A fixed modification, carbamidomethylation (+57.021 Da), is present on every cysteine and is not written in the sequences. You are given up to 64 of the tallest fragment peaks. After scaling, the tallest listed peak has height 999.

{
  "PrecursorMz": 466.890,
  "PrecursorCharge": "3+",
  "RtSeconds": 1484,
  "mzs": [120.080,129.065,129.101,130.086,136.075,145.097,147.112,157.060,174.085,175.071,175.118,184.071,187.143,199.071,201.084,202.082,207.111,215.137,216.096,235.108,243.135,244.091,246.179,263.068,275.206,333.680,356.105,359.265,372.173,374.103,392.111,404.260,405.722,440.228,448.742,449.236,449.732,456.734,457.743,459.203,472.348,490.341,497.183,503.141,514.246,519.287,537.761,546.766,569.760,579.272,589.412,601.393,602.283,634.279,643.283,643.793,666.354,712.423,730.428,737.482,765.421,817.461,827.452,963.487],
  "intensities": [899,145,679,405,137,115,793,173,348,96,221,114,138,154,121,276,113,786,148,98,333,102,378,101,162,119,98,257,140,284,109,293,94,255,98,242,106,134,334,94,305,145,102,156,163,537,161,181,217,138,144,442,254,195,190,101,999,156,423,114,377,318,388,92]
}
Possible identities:
1) LEEDM[+15.9949]VFDTKR | 0.99
Modifications: oxidation on M5; Formula: C59H95N15O22S; Matched intensity: 38%; Bonds covered: 9 of 10; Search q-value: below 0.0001; Organism: Caenorhabditis elegans; Measured neutral mass: 1397.648 Da; Order taken from the database: T9-K10
Assigned peaks:
| m/z | ion |
|---|---|
| 175.118 | y1 |
| 404.260 | y3 |
| 519.287 | y4 |
| 666.354 | y5 |
| 333.680 | y5(2+) |
| 765.421 | y6 |
| 456.734 | y7(2+) |
| 514.246 | y8(2+) |
| 643.283 | y10(2+) |
| 243.135 | b2 |
| 372.173 | b3 |
| 963.487 | y8-CH4SO |
| 569.760 | y9-H2O(2+) |
| 634.279 | y10-H2O(2+) |
| 215.137 | a2 |
| 374.103 | int. EDM[+15.9949]-H2O |
| 392.111 | int. EDM[+15.9949] |
| 120.080 | immonium F |

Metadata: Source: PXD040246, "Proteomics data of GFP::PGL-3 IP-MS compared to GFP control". The origin of the sample is Caenorhabditis elegans. Conditions of this sample: material: embryos; treatment: heat stress (26 °C); extract: GFP-Trap immunoprecipitation. The protease here was trypsin. Acquisition details: instrument Orbitrap Exploris 480, fragmentation HCD.